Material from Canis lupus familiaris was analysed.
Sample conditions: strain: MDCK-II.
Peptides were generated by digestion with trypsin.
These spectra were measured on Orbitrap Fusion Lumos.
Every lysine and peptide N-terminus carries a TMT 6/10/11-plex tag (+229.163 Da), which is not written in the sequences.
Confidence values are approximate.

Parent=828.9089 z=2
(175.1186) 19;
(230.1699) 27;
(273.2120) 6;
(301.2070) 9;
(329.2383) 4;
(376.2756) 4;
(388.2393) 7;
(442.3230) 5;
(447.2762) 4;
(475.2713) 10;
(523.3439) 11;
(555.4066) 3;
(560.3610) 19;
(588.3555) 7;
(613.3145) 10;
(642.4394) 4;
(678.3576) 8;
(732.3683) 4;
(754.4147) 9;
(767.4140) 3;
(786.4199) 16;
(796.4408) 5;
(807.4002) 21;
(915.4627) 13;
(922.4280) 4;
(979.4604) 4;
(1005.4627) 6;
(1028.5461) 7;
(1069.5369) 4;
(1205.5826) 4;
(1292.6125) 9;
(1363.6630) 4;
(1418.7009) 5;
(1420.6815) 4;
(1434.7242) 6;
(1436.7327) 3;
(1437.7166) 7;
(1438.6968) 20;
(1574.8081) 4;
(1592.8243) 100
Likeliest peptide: ASSIM[Oxidation]DELFQDR
Probability: 0.99
Mass error: +0.3 ppm; Share of listed intensity explained: 49%; Bonds covered: 8 of 11; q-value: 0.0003; Protein's organism: Canis lupus
Explained peaks:
m/z 175.1186: y1
m/z 230.1699: intact tag
m/z 273.2120: a1
m/z 301.2070: b1
m/z 388.2393: b2
m/z 447.2762: a3
m/z 475.2713: b3
m/z 560.3610: a4
m/z 588.3555: b4
m/z 678.3576: y5
m/z 786.4199: b6-CH4SO
m/z 807.4002: y6
m/z 915.4627: b7-CH4SO
m/z 922.4280: y7
m/z 979.4604: b7
m/z 1005.4627: y8-CH4SO
m/z 1028.5461: b8-CH4SO
m/z 1205.5826: y10-CH4SO
m/z 1292.6125: y11-CH4SO
m/z 1418.7009: b11-CH4SO